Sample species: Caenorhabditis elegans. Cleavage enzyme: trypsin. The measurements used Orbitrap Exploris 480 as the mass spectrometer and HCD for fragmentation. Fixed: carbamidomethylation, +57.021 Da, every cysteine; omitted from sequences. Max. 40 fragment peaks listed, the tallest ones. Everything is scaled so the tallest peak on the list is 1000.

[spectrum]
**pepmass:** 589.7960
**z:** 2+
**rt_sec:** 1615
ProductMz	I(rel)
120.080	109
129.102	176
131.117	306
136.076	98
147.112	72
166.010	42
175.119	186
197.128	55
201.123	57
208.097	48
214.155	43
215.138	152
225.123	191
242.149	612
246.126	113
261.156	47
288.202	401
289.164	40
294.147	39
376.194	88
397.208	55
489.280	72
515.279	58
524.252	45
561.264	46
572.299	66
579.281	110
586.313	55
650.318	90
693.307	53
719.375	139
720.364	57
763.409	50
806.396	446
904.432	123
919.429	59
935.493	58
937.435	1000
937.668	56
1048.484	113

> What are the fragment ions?
y1 +R at 175.119, y3 +GG at 289.164, y4 +S at 376.194, y5 +L at 489.280, y7 +ET at 719.375, y8 +S at 806.396, y9 +M at 937.435, b2 +LQ at 242.149, y9-H2O at 919.429, y10-NH3 at 1048.484, y10-H2O++ at 524.252, b2-NH3 at 225.123, a2 at 214.155, internal TL-H2O at 197.128, internal LS at 201.123, internal TL at 215.138

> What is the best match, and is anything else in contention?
{"LQMSETLSGGR": "99%"}

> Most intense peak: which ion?
The ion observed at m/z 937.435 is y9. It represents the last 9 residues (MSETLSGGR), charge 1+.

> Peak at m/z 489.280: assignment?
The peak at m/z 489.280 is assigned to y5, which represents the last 5 residues (LSGGR), charge 1+.

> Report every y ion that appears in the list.
y1, y3, y4, y5, y7, y8 and y9.